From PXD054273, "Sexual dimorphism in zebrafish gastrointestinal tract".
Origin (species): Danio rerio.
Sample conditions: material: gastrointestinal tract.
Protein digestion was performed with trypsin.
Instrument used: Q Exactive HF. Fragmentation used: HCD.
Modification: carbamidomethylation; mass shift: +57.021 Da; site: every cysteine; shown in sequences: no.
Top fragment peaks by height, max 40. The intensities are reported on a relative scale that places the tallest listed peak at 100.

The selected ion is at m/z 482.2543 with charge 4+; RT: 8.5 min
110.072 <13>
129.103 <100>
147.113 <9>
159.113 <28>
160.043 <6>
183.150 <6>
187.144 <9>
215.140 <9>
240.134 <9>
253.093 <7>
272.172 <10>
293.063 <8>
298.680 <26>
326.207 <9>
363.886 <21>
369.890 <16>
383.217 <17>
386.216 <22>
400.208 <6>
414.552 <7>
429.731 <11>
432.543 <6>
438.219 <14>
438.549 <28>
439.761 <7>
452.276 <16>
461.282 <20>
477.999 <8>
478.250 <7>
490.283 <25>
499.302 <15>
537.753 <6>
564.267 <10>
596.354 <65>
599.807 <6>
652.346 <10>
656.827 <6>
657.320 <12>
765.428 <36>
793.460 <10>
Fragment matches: y2 272.17, y3 386.22, y4 499.30, y5 596.35, y5++ 298.68, b2-NH3 240.13, b10-NH3++ 599.81, b11-H2O++ 656.83, b11-NH3++ 657.32, p-NH3++++ 478.00, H immonium 110.07, p-NH3++++ iso1 478.25
Candidates: {"QKVNEHKVDHDPLNPR": "very likely, 90%"}
PTMs: none
Formula: C82H132N28O26
Calculated mass: 1924.9868 Da
Precursor mass error: +0.7 ppm
Matched intensity: 30%
Backbone bonds with an ion: 4 of 15
Source protein: Cytochrome P450, family 2, subfamily P, polypeptide 9 (cyp2p9, Q5TZ85)
Protein positions: 254-269
Species: Danio rerio
Measured neutral mass: 1924.988 Da
Stretches of unproven order: Q1-D11, P15-R16